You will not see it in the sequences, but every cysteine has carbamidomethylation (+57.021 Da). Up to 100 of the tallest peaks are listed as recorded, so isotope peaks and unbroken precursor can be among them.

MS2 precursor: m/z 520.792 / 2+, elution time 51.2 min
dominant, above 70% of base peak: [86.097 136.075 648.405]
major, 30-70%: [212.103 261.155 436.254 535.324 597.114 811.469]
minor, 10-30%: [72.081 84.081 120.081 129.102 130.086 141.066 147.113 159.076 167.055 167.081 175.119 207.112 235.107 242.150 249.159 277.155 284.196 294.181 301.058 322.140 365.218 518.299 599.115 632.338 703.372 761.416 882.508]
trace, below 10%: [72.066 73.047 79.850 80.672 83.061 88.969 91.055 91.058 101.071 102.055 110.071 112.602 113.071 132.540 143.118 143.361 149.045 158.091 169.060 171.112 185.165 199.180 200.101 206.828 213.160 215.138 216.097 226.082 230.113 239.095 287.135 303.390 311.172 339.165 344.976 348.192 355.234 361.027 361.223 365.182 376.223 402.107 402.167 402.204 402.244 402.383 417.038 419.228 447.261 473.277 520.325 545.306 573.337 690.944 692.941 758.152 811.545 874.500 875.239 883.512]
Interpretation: ASAYLVAAFK - confident
Chemical formula: C50H77N11O13; Calculated mass: 1039.5702 Da; Explained intensity: 67%; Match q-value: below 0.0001; Species: Schistosoma mansoni
Matched peaks: 147.11 y1; 294.18 y2; 365.22 y3; 436.25 y4; 535.32 y5; 648.41 y6; 811.47 y7; 882.51 y8; 159.08 b2; 230.11 b3; 129.10 y1-H2O; 130.09 y1-NH3; 277.16 y2-NH3; 348.19 y3-NH3; 419.23 y4-NH3; 518.30 y5-NH3; 141.07 b2-H2O; 212.10 b3-H2O; 143.12 internal VA-CO; 171.11 internal VA; 185.17 internal LV-CO; 207.11 internal AY-CO; 213.16 internal LV; 235.11 internal AY; 242.15 internal VAA; 284.20 internal LVA; 322.14 internal SAY; 355.23 internal LVAA; 376.22 internal YLV; 447.26 internal AYLV; 72.08 immonium V; 84.08 immonium K-NH3; 86.10 immonium L/I; 120.08 immonium F; 136.08 immonium Y; 883.51 y8 13C

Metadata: Species sampled: Schistosoma mansoni. Experimental condition: material: esophageal fragment of adult worm; time: adult, 45 days after mouse infection. The proteins underwent trypsin digestion. MS/MS acquired on Q Exactive HF.